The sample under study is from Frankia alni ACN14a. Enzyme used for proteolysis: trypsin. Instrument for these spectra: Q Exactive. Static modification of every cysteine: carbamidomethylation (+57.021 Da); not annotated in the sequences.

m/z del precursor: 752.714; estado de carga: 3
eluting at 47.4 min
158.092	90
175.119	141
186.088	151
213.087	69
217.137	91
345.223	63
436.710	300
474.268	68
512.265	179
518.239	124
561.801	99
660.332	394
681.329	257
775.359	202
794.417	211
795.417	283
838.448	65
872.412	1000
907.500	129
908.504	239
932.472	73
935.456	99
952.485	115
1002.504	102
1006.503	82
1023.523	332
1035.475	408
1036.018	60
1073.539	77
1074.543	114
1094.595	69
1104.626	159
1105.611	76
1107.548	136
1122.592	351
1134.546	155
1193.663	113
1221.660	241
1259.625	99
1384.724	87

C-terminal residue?
R = arginine.

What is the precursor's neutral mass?
In daltons, 2255.120, from (m/z − 1.00728) × 3.

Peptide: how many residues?
21 residues long.

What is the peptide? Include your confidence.
NADLGRLPDAVVYPDGEEAVR
Conf.: 99%

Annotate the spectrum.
[(175.119, "y1"), (345.223, "y3"), (474.268, "y4"), (660.332, "y6"), (775.359, "y7"), (872.412, "y8"), (436.710, "y8++"), (1035.475, "y9"), (518.239, "y9++"), (1134.546, "y10"), (1036.018, "y19++"), (186.088, "b2"), (952.485, "b9"), (1023.523, "b10"), (512.265, "b10++"), (1122.592, "b11"), (561.801, "b11++"), (1221.660, "b12"), (1384.724, "b13"), (935.456, "b9-NH3"), (1006.503, "b10-NH3"), (158.092, "a2"), (1094.595, "a11"), (1193.663, "a12"), (213.087, "internal-PD")]

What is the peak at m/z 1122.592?
The m/z 1122.592 peak is b11, meaning the first 11 residues (NADLGRLPDAV), charge 1+.

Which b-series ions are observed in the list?
b2, b9, b10, b11, b12 and b13.

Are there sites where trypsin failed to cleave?
1, after R6.